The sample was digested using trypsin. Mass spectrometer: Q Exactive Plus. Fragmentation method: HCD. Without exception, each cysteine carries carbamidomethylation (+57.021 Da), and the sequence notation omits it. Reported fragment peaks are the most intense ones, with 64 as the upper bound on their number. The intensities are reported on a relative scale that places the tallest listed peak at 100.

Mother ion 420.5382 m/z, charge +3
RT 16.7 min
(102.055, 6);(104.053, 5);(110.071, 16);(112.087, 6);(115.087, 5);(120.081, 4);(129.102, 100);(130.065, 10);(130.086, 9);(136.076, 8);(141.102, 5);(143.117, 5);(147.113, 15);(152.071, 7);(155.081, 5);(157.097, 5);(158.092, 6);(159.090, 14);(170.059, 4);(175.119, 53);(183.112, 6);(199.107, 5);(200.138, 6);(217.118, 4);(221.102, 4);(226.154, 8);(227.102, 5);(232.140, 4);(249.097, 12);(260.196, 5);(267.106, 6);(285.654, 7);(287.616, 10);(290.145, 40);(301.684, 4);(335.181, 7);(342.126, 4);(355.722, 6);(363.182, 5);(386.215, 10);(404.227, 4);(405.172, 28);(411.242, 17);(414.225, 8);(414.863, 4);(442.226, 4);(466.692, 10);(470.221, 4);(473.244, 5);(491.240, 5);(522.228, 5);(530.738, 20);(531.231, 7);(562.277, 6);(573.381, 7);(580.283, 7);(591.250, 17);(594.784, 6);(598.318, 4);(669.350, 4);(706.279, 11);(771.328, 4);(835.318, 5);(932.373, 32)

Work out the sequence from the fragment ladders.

Precursor (3+) at m/z 420.5382: neutral mass 1258.593 Da.

y series read C-terminus first; origin at water plus a proton (19.018):
y1 175.119: +156.101 = R
y2 290.145: +115.026 = D
y3 405.172: +115.027 = D
y4 591.250: +186.078 = W
y5 706.279: +115.029 = D
y6 835.318: +129.039 = E
y7 932.373: +97.055 = P
The whole peptide (MH+) lies 327.23 above the last y ion, matching a gap (residues unknown)

Reading the b ions from the N-terminus, with a proton (1.007) as the start:
b2 200.138: +199.131 = a gap that may be A + K (this step gives no order)
b 669.350: +469.212 = a gap (residues unknown)

The complement of y 932.373 lies 128.10 from b 200.138: K

Putting the steps together: [199.131 Da]KPEDWDDR. This is not a full sequence.

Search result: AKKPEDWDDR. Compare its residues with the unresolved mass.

The gap of 199.131 is AK, calculated 199.132.
The peptide's calculated mass is 1258.594 Da.

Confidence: high
Assigned peaks: y1+ at 175.119 | y2+ at 290.145 | y3+ at 405.172 | y4+ at 591.250 | y5+ at 706.279 | y6+ at 835.318 | y7+ at 932.373 | y7++ at 466.692 | y8++ at 530.738 | y9++ at 594.784 | b2+ at 200.138 | b6+ at 669.350 | b6++ at 335.181 | y1-NH3+ at 158.092 | y4-NH3++ at 287.616 | y8-NH3++ at 522.228 | b2-NH3+ at 183.112 | precursor-NH3+++ at 414.863 | internal PE-CO at 199.107 | internal KP at 226.154 | internal PE at 227.102 | internal PED at 342.126 | internal KPED at 470.221 | E immonium at 102.055 | R-NH3 immonium at 112.087 | W immonium at 159.090